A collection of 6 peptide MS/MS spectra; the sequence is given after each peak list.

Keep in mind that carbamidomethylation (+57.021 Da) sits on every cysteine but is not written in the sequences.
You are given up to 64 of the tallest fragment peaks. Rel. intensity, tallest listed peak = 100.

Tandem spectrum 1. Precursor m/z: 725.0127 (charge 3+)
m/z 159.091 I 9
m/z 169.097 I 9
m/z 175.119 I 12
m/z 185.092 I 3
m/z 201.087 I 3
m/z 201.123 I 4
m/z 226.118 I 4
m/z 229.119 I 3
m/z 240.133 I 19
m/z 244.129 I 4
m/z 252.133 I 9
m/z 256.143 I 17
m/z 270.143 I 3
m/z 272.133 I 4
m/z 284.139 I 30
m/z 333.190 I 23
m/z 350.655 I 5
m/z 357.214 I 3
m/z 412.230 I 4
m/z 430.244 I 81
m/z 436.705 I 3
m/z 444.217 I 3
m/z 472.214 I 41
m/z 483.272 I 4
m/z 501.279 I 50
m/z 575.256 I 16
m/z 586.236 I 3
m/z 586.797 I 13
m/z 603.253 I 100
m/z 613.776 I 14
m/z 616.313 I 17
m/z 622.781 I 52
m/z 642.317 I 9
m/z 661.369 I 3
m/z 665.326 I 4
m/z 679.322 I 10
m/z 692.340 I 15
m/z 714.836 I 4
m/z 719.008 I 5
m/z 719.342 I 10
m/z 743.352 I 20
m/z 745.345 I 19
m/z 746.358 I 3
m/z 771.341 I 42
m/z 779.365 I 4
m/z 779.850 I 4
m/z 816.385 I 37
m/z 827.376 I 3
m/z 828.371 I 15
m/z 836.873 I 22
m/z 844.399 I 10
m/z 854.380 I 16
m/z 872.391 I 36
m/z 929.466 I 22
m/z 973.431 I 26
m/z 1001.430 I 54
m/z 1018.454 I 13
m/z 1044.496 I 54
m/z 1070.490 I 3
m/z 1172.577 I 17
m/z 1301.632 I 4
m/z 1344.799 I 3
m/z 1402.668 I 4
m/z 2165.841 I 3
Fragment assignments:
| m/z | ion |
|---|---|
| 333.190 | y2 |
| 430.244 | y3 |
| 501.279 | y4 |
| 616.313 | y5 |
| 745.345 | y6 |
| 816.385 | y7 |
| 929.466 | y8 |
| 1044.496 | y9 |
| 1172.577 | y10 |
| 586.797 | y10++ |
| 1301.632 | y11 |
| 1402.668 | y12 |
| 272.133 | b2 |
| 472.214 | b4 |
| 603.253 | b5 |
| 350.655 | b6++ |
| 771.341 | b7 |
| 872.391 | b8 |
| 436.705 | b8++ |
| 1001.430 | b9 |
| 622.781 | b11++ |
| 679.322 | b12++ |
| 714.836 | b13++ |
| 779.365 | b14++ |
| 836.873 | b15++ |
| 412.230 | y3-H2O |
| 483.272 | y4-H2O |
| 642.317 | y11-H2O++ |
| 854.380 | b8-H2O |
| 613.776 | b11-H2O++ |
| 828.371 | b15-NH3++ |
| 444.217 | a4 |
| 575.256 | a5 |
| 743.352 | a7 |
| 844.399 | a8 |
| 973.431 | a9 |
| 719.008 | p-H2O+++ |
| 719.342 | p-NH3+++ |
| 169.097 | int PA |
| 201.087 | int AE |
| 201.123 | int DL-CO |
| 229.119 | int DL |
| 244.129 | int KD |
| 252.133 | int PAT-H2O |
| 256.143 | int PW-CO |
| 270.143 | int PAT |
| 284.139 | int PW |
| 357.214 | int KDL |
| 159.091 | imm W |
Interpretation: RDAEMPATEKDLAEDAPWK (prob. 99%)
Elemental formula: C93H145N25O33S
Monoisotopic mass: 2172.0157 Da
Precursor neutral mass: 2172.016 Da

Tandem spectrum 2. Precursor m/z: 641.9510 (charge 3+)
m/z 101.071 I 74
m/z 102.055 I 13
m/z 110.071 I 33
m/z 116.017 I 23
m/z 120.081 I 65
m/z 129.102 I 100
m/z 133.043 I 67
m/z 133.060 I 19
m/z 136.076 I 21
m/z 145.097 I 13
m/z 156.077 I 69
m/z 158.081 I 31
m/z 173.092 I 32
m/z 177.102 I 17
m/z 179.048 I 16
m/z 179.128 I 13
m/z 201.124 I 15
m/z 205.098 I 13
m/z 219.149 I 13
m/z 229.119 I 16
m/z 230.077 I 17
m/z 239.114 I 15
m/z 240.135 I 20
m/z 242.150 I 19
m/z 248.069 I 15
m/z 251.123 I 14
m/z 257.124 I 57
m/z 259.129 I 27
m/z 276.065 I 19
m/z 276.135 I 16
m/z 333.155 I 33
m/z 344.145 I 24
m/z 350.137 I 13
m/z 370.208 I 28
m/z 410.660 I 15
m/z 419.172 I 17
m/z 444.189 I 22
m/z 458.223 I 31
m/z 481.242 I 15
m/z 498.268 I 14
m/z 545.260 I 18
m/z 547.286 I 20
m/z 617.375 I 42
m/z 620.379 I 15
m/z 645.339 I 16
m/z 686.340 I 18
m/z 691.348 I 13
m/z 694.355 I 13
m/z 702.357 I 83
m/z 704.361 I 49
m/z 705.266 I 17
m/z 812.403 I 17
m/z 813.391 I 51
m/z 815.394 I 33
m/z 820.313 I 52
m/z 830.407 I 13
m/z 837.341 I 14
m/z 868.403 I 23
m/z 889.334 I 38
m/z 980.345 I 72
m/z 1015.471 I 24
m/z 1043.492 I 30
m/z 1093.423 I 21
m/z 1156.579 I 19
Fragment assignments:
| m/z | ion |
|---|---|
| 156.077 | y1 |
| 257.124 | y2 |
| 370.208 | y3 |
| 498.268 | y4 |
| 645.339 | y5 |
| 702.357 | y6 |
| 830.407 | y7 |
| 458.223 | b4 |
| 545.260 | b5 |
| 820.313 | b7 |
| 410.660 | b7++ |
| 980.345 | b8 |
| 1093.423 | b9 |
| 239.114 | y2-H2O |
| 481.242 | y4-NH3 |
| 812.403 | y7-H2O |
| 813.391 | y7-NH3 |
| 240.135 | b2-H2O |
| 344.145 | b6-H2O++ |
| 177.102 | int GF-CO |
| 205.098 | int GF |
| 242.150 | int LQ |
| 248.069 | int SC |
| 276.065 | int CD |
| 276.135 | int FQ |
| 333.155 | int QGF |
| 101.071 | imm Q |
| 102.055 | imm E |
| 110.071 | imm H |
| 120.081 | imm F |
| 133.043 | imm C(cam) |
Interpretation: KEAESCDCLQGFQLTH via the M+1 peak (prob. 90%)
Elemental formula: C79H123N23O29S2
Monoisotopic mass: 1921.8298 Da
Precursor neutral mass: 1922.831 Da (M+1 peak)

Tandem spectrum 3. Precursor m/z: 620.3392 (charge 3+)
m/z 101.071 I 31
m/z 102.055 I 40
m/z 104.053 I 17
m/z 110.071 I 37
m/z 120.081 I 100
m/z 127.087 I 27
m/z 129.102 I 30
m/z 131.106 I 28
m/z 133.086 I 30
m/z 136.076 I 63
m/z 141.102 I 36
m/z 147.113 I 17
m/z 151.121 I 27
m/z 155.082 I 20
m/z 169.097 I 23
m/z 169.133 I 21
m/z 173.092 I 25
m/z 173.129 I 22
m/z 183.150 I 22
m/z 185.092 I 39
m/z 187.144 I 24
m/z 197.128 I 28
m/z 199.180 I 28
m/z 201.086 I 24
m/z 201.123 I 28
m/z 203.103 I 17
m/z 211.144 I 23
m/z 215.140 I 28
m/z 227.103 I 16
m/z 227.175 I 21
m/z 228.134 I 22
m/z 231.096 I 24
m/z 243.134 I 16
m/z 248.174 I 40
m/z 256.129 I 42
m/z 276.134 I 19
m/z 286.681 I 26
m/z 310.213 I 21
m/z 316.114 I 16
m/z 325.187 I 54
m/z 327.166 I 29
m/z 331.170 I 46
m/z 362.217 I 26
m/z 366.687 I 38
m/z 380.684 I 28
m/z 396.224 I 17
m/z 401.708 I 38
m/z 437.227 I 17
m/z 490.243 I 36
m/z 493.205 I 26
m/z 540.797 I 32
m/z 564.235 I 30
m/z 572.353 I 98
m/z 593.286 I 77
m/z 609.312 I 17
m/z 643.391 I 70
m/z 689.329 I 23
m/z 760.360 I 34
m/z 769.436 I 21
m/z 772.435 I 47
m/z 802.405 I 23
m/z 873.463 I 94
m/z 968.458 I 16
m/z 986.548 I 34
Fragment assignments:
| m/z | ion |
|---|---|
| 147.113 | y1 |
| 169.097 | b2 |
| 564.235 | b5 |
| 760.360 | b7 |
| 380.684 | b7++ |
| 873.463 | b8 |
| 437.227 | b8++ |
| 986.548 | b9 |
| 129.102 | y1-H2O |
| 772.435 | y14-H2O++ |
| 141.102 | a2 |
| 102.055 | imm E |
| 110.071 | imm H |
Interpretation: APEEHPVLLTEATLNPK (prob. 90%)
Elemental formula: C83H135N21O27
Monoisotopic mass: 1857.9836 Da
Precursor neutral mass: 1857.996 Da

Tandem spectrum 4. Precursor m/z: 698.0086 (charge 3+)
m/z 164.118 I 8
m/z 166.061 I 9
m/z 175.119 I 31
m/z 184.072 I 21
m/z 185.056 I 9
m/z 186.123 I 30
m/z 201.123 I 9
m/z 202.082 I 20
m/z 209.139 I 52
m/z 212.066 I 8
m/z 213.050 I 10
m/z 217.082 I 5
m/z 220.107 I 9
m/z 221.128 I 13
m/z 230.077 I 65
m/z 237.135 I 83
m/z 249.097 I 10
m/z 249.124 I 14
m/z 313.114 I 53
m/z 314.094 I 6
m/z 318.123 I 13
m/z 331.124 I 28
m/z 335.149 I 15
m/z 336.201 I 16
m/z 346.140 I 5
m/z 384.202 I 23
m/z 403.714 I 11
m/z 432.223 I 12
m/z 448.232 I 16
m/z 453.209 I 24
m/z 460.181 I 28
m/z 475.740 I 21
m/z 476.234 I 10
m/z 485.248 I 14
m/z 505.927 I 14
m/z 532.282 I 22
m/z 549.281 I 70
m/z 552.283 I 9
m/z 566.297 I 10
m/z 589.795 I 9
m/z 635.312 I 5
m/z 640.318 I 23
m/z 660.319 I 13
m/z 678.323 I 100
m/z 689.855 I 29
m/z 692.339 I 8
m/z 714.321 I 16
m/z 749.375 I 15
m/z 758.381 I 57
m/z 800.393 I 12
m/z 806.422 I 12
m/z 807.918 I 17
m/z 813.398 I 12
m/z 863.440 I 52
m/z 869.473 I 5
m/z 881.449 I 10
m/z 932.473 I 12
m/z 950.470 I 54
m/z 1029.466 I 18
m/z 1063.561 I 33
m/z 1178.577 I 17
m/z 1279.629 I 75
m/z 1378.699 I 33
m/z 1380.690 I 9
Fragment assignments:
| m/z | ion |
|---|---|
| 175.119 | y1 |
| 335.149 | y2 |
| 448.232 | y3 |
| 549.281 | y4 |
| 678.323 | y5 |
| 806.422 | y6 |
| 403.714 | y6++ |
| 863.440 | y7 |
| 432.223 | y7++ |
| 950.470 | y8 |
| 475.740 | y8++ |
| 1063.561 | y9 |
| 532.282 | y9++ |
| 1178.577 | y10 |
| 589.795 | y10++ |
| 1279.629 | y11 |
| 640.318 | y11++ |
| 1378.699 | y12 |
| 689.855 | y12++ |
| 758.381 | y13++ |
| 807.918 | y14++ |
| 881.449 | y15++ |
| 230.077 | b2 |
| 331.124 | b3 |
| 714.321 | b6 |
| 1029.466 | b9 |
| 318.123 | y2-NH3 |
| 660.319 | y5-H2O |
| 749.375 | y13-H2O++ |
| 212.066 | b2-H2O |
| 213.050 | b2-NH3 |
| 313.114 | b3-H2O |
| 314.094 | b3-NH3 |
| 460.181 | b4-H2O |
| 202.082 | a2 |
| 692.339 | p-NH3+++ |
| 186.123 | int GK |
| 201.123 | int VT |
| 209.139 | int VH-CO |
| 217.082 | int DT |
| 221.128 | int TF-CO |
| 237.135 | int VH |
| 249.124 | int TF |
| 336.201 | int VHV |
| 384.202 | int FVH |
| 453.209 | int HVTD |
| 485.248 | int TFVH |
Interpretation: NDTFVHVTDLSGKETICR (prob. 99%)
Elemental formula: C88H142N26O31S
Monoisotopic mass: 2091.0055 Da
Precursor neutral mass: 2091.004 Da

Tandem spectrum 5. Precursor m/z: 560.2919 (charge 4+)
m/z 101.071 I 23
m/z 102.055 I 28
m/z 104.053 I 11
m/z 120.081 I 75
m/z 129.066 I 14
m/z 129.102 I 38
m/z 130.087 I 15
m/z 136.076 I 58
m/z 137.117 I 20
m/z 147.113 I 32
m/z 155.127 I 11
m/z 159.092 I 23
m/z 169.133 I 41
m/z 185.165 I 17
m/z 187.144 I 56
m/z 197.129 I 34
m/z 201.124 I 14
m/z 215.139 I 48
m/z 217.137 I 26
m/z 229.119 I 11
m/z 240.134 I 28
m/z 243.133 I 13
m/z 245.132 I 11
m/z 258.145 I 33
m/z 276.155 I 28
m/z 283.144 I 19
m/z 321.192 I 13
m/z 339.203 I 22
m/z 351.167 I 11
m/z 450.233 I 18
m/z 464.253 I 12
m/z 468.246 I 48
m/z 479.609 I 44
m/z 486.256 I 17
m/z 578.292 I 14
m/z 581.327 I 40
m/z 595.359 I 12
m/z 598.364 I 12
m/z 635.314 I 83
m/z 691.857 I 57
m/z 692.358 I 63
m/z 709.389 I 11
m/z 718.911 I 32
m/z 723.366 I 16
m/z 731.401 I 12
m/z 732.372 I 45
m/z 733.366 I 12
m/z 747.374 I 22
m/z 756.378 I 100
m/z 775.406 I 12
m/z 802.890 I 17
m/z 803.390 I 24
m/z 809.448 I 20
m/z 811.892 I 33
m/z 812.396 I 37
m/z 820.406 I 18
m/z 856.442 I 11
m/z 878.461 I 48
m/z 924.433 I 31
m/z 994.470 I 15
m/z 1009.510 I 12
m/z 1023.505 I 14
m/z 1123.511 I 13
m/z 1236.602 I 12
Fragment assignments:
| m/z | ion |
|---|---|
| 147.113 | y1 |
| 276.155 | y2 |
| 578.292 | y9++ |
| 635.314 | y10++ |
| 691.857 | y11++ |
| 756.378 | y12++ |
| 820.406 | y13++ |
| 258.145 | b2 |
| 486.256 | b4 |
| 856.442 | b7 |
| 129.102 | y1-H2O |
| 130.087 | y1-NH3 |
| 747.374 | y12-H2O++ |
| 811.892 | y13-NH3++ |
| 240.134 | b2-H2O |
| 339.203 | b3-H2O |
| 468.246 | b4-H2O |
| 581.327 | b5-H2O |
| 709.389 | b6-H2O |
| 102.055 | a1 |
| 201.124 | int VE-CO |
| 215.139 | int EL-CO |
| 229.119 | int VE |
| 243.133 | int EL |
| 101.071 | imm Q |
| 120.081 | imm F |
| 136.076 | imm Y |
| 692.358 | y11++ isotope |
| 812.396 | y13-NH3++ isotope |
Interpretation: EKVELQELNDRFANYIEK (prob. 99%)
Elemental formula: C99H156N26O33
Monoisotopic mass: 2237.1328 Da
Precursor neutral mass: 2237.138 Da

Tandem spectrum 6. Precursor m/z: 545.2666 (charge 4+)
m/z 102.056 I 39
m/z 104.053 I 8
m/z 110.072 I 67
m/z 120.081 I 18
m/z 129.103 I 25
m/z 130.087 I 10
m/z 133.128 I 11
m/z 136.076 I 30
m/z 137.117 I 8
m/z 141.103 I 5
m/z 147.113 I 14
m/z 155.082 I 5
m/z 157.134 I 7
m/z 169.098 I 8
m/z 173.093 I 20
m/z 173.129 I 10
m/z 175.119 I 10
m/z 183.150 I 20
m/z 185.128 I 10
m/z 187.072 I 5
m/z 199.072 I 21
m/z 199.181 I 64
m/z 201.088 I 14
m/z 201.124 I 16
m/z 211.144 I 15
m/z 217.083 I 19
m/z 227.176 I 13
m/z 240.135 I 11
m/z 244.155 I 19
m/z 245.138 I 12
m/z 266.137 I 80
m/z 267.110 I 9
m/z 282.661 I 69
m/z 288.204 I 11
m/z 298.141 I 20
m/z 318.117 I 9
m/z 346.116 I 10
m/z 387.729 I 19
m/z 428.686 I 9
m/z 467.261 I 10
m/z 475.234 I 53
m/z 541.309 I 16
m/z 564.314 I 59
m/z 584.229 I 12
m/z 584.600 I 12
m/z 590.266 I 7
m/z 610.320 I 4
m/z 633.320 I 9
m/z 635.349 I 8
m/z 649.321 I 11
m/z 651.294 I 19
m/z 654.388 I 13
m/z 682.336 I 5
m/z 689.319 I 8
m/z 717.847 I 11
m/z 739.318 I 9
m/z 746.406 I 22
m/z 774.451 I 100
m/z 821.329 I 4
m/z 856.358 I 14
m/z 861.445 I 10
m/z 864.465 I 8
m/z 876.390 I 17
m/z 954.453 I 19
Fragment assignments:
| m/z | ion |
|---|---|
| 147.113 | y1 |
| 475.234 | y4 |
| 590.266 | y5 |
| 856.358 | y7 |
| 428.686 | y7++ |
| 649.321 | y11++ |
| 717.847 | y12++ |
| 876.390 | y15++ |
| 584.600 | y15+++ |
| 651.294 | y17+++ |
| 227.176 | b2 |
| 129.103 | y1-H2O |
| 130.087 | y1-NH3 |
| 201.124 | y2-NH3 |
| 199.181 | a2 |
| 102.056 | imm E |
| 104.053 | imm M |
| 110.072 | imm H |
Interpretation: IIAEGEMHEAIKHEDPCAK (prob. 90%)
Elemental formula: C92H148N26O31S2
Monoisotopic mass: 2177.0245 Da
Precursor neutral mass: 2177.037 Da

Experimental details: Organism(s): Homo sapiens. Fragmentation by HCD.